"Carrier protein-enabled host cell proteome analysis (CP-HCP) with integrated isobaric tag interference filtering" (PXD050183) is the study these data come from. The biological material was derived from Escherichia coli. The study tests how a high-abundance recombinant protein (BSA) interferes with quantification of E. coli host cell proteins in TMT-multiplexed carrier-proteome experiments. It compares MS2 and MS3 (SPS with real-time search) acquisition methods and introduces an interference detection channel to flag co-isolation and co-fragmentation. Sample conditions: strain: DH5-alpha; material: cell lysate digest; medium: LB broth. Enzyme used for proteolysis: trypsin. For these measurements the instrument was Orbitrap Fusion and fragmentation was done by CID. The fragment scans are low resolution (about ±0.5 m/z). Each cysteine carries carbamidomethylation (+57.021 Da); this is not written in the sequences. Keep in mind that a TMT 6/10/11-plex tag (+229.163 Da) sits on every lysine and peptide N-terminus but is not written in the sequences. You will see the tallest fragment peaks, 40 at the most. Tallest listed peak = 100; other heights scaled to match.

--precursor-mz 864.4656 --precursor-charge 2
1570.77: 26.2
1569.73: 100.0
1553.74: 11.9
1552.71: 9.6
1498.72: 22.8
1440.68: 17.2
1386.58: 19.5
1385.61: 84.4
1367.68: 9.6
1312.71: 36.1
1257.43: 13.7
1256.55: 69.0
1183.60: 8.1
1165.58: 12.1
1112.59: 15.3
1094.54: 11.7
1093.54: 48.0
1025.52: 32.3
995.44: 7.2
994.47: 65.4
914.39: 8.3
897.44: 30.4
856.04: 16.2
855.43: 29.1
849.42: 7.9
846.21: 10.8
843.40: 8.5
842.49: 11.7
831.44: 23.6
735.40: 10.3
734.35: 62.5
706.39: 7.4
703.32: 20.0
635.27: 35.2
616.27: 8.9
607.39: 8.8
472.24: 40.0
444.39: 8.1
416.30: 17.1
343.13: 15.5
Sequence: IEYVYQSAEQLR
Estimated probability: 99%
Also possible: n/a
Molecular formula: C75[13C]4H123N18[15N]O24; Bonds covered: 11 of 11; Source protein: Glucose-1-phosphatase (agp, P19926); Protein positions: 359-370; Protein's organism: Escherichia coli; Precursor neutral mass: 1726.917 Da; Residues the ladder does not order: none
Peak assignments: b1 (343.13), y3 or y7^2+ (416.30), a2 (444.39), b2 (472.24), a3 (607.39), y5 (616.27), b3 (635.27), y6 (703.32), a4 (706.39), b4 (734.35), b4 iso1 (735.40), y7 (831.44), parent-H2O^2+ (855.43), b5 (897.44), y8 (994.47), y8 iso1 (995.44), b6 (1025.52), y9 (1093.54), b7 (1112.59), b8-H2O (1165.58), b8 (1183.60), y10 (1256.55), y10 iso1 (1257.43), b9 (1312.71), y11-H2O (1367.68), y11 (1385.61), y11 iso1 (1386.58), b10 (1440.68), b11 (1553.74)